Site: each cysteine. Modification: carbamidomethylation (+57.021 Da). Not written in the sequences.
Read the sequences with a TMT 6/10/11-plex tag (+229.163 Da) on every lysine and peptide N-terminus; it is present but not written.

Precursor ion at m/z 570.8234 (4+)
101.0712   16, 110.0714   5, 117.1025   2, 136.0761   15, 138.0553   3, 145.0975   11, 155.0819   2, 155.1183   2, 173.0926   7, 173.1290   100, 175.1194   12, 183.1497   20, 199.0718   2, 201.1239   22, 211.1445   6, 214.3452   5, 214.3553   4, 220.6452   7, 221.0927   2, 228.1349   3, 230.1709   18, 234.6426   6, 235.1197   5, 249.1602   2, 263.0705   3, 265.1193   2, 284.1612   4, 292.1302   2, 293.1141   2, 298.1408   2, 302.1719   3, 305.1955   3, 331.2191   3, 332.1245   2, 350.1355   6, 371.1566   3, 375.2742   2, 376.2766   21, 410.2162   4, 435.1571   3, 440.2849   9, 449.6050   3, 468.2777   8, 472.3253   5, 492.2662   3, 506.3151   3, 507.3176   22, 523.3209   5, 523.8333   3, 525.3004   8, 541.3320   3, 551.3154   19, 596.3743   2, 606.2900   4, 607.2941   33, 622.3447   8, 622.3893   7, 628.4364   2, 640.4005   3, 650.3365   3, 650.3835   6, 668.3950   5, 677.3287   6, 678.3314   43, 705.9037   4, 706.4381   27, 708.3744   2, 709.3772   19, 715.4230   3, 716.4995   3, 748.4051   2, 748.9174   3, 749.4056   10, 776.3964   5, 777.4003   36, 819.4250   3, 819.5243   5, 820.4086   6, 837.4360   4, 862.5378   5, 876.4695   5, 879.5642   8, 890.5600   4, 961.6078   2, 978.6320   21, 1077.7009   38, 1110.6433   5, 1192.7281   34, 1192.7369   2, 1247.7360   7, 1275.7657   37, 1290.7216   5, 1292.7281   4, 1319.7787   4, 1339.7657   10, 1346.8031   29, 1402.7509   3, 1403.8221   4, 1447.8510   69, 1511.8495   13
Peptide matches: {"THTVPIYEGYALPHAILR": "near certain"}
Modified residues: only the fixed ones
Molecular formula: C104[13C]4H167N26[15N]O27
Calculated mass: 2279.2629 Da
Error: +0.7 ppm
Bond coverage: 11 of 17
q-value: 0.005
Observed mass: 2279.264 Da
Ion assignments: 110.0714 imm. H | 136.0761 imm. Y | 175.1194 y1 | 230.1709 intact tag | 234.6426 b2²⁺ | 305.1955 y5²⁺ | 331.2191 b1 | 440.2849 a2 | 468.2777 b2 | 472.3253 y4 | 541.3320 a3 | 551.3154 b3-H2O | 640.4005 a4 | 650.3835 b4-H2O | 668.3950 b4 | 706.4381 y6 | 819.5243 y7 | 890.5600 y8 | 1110.6433 y10 | 1402.7509 y12

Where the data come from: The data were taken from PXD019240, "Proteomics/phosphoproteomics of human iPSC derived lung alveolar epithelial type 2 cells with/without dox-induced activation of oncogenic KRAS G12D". The sample comes from Homo sapiens. Experimental condition: strain: iPSC line with NKX2-1 GFP and SFTPC tdTomato reporters; material: iPSC-derived alveolar epithelial type 2 cells; genotype: doxycycline-inducible KRAS G12D in AAVS1; extract: whole proteome; tmt mix: doxycycline vs vehicle. Proteins were proteolysed with trypsin. Source instrument: Q Exactive HF-X. Charge deconvolution was applied to those fragments whose charge was readable.